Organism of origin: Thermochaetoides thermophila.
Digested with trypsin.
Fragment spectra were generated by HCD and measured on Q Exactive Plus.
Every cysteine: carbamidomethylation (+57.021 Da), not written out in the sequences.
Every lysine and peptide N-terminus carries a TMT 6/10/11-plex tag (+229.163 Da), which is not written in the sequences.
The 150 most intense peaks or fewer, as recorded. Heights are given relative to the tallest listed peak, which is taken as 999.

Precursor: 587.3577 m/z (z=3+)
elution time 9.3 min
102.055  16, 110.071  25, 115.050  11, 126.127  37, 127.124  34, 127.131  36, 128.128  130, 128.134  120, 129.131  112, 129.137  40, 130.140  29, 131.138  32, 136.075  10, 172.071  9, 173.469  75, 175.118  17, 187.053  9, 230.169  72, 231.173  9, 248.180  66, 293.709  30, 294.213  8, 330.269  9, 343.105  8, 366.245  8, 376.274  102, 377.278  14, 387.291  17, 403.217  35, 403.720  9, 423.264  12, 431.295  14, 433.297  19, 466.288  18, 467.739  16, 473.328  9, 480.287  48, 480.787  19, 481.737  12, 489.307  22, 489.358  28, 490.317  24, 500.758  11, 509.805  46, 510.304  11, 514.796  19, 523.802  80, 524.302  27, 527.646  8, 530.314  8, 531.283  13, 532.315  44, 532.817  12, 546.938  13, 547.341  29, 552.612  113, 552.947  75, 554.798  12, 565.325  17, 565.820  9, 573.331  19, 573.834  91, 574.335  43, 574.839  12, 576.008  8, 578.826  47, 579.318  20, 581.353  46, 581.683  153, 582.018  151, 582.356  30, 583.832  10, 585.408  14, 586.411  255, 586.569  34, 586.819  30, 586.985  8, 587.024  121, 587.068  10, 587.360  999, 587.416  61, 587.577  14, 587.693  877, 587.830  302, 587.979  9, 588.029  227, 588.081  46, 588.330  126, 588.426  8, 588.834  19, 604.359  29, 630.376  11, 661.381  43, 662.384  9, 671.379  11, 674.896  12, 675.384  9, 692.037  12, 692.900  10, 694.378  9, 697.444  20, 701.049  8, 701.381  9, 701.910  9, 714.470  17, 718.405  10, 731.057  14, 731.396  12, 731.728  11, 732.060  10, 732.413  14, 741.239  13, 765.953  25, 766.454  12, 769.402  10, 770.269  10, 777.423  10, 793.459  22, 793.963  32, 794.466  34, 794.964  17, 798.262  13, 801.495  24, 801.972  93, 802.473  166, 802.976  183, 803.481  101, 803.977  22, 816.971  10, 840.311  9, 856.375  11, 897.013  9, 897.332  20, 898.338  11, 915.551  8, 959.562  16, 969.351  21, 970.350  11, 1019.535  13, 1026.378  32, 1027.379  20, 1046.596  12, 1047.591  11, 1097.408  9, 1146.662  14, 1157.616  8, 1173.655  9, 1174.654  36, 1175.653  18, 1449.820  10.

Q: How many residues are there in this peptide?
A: Residues: 10.

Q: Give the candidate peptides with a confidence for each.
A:
1. KGSNNSQPIK | firm, 99%

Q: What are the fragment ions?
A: 126.127: reporter ion, 127.124: reporter ion, 127.131: reporter ion, 128.128: reporter ion, 128.134: reporter ion, 129.131: reporter ion, 129.137: reporter ion, 130.140: reporter ion, 131.138: reporter ion, 230.169: whole tag, 231.173: whole tag isotope, 293.709: y3(2+), 294.213: y3(2+) isotope, 366.245: b3(2+), 376.274: y1, 377.278: y1 isotope, 423.264: b4(2+), 480.287: b5(2+), 480.787: b5(2+) isotope, 489.358: y2, 514.796: b6-18(2+), 523.802: b6(2+), 524.302: b6(2+) isotope, 578.826: b7-18(2+), 579.318: b7-17(2+), 581.353: precursor-18(3+), 581.683: precursor-17(3+), 582.018: precursor-17(3+) isotope, 582.356: precursor-17(3+) 2nd isotope, 587.360: precursor(3+), 587.693: precursor(3+) isotope, 588.029: precursor(3+) 2nd isotope, 692.900: b9(2+), 697.444: y4-17, 714.470: y4, 801.495: y5, 915.551: y6, 959.562: b5, 1046.596: b6, 1047.591: b6 isotope, 1146.662: a7, 1174.654: b7, 1175.653: b7 isotope

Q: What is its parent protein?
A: Isoleucine--tRNA ligase, mitochondrial (CTHT_0073700, G0SHX4, Chaetomium thermophilum), residues 1051 to 1060.